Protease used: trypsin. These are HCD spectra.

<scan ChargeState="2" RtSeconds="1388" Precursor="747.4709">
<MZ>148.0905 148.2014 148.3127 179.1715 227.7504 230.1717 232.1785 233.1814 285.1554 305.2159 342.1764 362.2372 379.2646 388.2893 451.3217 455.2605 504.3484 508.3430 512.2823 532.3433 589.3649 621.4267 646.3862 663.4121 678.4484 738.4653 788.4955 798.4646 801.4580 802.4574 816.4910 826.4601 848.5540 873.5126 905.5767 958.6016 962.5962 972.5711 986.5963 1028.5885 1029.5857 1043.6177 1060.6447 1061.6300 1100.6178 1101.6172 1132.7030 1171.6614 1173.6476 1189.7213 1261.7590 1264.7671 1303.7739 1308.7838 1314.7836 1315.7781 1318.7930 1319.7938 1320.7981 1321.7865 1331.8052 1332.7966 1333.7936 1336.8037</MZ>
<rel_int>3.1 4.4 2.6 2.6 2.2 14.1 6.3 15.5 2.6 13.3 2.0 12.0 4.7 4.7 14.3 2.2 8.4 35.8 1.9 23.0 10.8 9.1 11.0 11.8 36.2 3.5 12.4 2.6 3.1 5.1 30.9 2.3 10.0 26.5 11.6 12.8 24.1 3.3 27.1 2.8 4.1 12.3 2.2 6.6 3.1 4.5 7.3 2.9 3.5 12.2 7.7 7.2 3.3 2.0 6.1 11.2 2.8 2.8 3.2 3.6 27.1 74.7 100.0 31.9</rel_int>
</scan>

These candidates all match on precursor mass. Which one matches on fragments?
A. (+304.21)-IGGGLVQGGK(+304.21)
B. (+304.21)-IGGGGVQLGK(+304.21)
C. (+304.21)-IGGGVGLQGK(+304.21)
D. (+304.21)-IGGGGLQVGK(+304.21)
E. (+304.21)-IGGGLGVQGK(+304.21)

B.

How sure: 0.85
Next best: (+304.21)-GIGGGVQLGK(+304.21), 0.15
Annotated peaks, assuming the first: 285.1554 internal GVQ | 305.2159 tag ion | 342.1764 internal GGVQ | 451.3217 y1 | 504.3484 a3 | 508.3430 y2 | 532.3433 b3 | 589.3649 b4 | 621.4267 y3 | 646.3862 b5 | 738.4653 prec-H2O++ | 848.5540 y5 | 873.5126 b7 | 905.5767 y6 | 958.6016 a8 | 962.5962 y7 | 986.5963 b8 | 1043.6177 b9